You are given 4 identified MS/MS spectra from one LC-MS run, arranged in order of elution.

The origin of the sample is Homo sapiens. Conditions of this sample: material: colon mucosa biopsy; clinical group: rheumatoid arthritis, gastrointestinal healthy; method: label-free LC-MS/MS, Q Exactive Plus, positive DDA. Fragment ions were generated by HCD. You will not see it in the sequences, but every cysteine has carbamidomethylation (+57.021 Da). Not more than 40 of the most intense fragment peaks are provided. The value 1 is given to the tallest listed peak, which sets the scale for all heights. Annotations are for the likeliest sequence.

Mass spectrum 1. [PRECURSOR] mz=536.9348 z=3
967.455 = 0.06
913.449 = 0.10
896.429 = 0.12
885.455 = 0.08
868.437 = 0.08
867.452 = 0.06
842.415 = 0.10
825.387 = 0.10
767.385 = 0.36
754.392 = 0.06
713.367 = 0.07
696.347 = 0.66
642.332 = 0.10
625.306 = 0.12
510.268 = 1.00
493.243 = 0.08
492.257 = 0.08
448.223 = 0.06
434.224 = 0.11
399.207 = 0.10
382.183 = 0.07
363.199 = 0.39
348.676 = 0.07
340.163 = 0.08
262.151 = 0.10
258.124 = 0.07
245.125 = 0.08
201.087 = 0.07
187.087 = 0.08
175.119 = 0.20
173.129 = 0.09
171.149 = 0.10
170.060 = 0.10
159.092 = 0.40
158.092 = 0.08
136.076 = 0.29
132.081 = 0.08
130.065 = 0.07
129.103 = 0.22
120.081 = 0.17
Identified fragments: {"imm(F)": 120.08, "y1-NH3": 158.09, "imm(W)": 159.09, "y1": 175.12, "internal AE": 201.09, "y2-NH3": 245.13, "internal AW": 258.12, "y2": 262.15, "y5-NH3(2+)": 340.16, "y5(2+)": 348.68, "y3": 363.20, "b3-NH3": 382.18, "b3": 399.21, "b8-H2O(2+)": 448.22, "y4-H2O": 492.26, "y4-NH3": 493.24, "y4": 510.27, "b5-NH3": 625.31, "b5": 642.33, "y5": 696.35, "b6": 713.37, "y6": 767.39, "b7-NH3": 825.39, "b7": 842.42, "a8": 885.46, "y7": 896.43, "b8": 913.45, "y8": 967.46}
Proposed sequence: QNRKDAEAWFTSR, high, 99%
Mods: none | Calculated mass: 1607.7805 Da | Intensity explained: 79% | Bond coverage: 9 of 12 | Protein: Keratin, type I cytoskeletal 19 (KRT19, P08727) | Observed mass: 1607.783 Da

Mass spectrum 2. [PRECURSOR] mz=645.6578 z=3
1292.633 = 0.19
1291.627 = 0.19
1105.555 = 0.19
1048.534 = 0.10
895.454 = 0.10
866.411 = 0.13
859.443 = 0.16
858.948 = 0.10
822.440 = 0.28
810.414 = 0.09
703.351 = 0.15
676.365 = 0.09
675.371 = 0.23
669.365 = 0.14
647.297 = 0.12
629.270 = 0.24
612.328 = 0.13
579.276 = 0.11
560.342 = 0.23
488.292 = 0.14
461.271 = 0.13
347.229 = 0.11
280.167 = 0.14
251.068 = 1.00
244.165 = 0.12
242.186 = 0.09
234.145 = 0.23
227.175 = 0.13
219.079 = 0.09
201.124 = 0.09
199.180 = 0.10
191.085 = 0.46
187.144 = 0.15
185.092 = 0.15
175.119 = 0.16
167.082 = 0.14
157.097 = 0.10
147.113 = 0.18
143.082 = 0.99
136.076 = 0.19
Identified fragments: {"y1": 147.11, "a2": 191.09, "b2": 219.08, "y2": 234.15, "y3": 347.23, "y4": 461.27, "y5": 560.34, "y6": 675.37, "y15(2+)": 810.41, "y7": 822.44, "y16(2+)": 858.95, "y16(2+) 13C": 859.44, "y9": 1048.53, "y10": 1105.56, "y12": 1291.63, "y12 13C": 1292.63}
Proposed sequence: SMPSLKGEGPEFDVNLSK, high, 99%
Mods: none | Calculated mass: 1933.9455 Da | Intensity explained: 38% | Bond coverage: 12 of 17 | Protein: Neuroblast differentiation-associated protein AHNAK (AHNAK, Q09666) | Observed mass: 1933.952 Da

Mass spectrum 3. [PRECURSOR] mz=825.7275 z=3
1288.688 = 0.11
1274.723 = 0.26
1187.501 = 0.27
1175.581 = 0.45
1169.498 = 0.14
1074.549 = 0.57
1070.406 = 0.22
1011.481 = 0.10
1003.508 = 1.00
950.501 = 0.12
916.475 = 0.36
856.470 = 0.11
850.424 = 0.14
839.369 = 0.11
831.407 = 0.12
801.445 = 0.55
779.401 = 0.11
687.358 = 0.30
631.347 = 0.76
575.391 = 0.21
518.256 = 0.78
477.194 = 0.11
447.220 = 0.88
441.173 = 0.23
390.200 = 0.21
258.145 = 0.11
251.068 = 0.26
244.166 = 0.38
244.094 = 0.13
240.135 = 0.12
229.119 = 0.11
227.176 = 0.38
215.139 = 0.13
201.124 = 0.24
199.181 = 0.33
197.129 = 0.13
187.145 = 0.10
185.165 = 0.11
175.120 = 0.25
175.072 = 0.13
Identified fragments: {"b2": 175.07, "internal LT-CO": 187.15, "internal LT-H2O": 197.13, "internal LL-CO": 199.18, "internal LT": 215.14, "internal LL": 227.18, "b3-H2O": 244.09, "y2-H2O": 258.15, "y3": 390.20, "y4": 447.22, "b6": 477.19, "y5": 518.26, "y6": 631.35, "y8": 801.45, "y9": 916.48, "y10": 1003.51, "b13-H2O": 1070.41, "y11": 1074.55, "b14-H2O": 1169.50, "y12": 1175.58, "b14": 1187.50, "y13": 1288.69}
Proposed sequence: SSSSGAYGGGYGGVLTASDGLLAGNEK, fairly high, 90%
Mods: none | Calculated mass: 2474.1561 Da | Intensity explained: 71% | Bond coverage: 12 of 26 | Protein: Keratin, type I cytoskeletal 19 (KRT19, P08727) | Observed mass: 2474.161 Da

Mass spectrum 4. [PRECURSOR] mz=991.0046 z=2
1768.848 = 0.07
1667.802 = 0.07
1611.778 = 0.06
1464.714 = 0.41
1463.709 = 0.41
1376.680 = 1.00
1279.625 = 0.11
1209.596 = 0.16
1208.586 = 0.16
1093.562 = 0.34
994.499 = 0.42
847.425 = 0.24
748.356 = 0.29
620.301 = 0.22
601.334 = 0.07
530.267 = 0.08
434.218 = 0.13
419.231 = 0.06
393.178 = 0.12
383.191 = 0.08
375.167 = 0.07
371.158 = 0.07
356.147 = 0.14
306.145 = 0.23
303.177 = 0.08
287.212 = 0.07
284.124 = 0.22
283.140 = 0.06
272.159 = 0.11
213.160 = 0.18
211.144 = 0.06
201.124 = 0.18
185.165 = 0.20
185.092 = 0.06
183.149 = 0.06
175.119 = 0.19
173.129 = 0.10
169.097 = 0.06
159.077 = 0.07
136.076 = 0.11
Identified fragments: {"internal TG": 159.08, "internal PA": 169.10, "internal VT-CO": 173.13, "y1": 175.12, "internal SP": 185.09, "a2": 185.17, "internal VT": 201.12, "b2": 213.16, "internal PAD": 284.12, "y2": 303.18, "internal TGF": 306.15, "internal SPAD": 371.16, "internal PADV": 383.19, "internal TGFS": 393.18, "y3": 434.22, "y4": 620.30, "y5": 748.36, "y6": 847.43, "y7": 994.50, "y8": 1093.56, "y9": 1208.59, "y9 13C": 1209.60, "y10": 1279.63, "y11": 1376.68, "y12": 1463.71, "y12 13C": 1464.71, "y14": 1667.80, "y15": 1768.85}
Proposed sequence: LVTGFSPADVFVQWMQR, high, 99%
Mods: none | Calculated mass: 1979.9928 Da | Intensity explained: 86% | Bond coverage: 14 of 16 | Observed mass: 1979.995 Da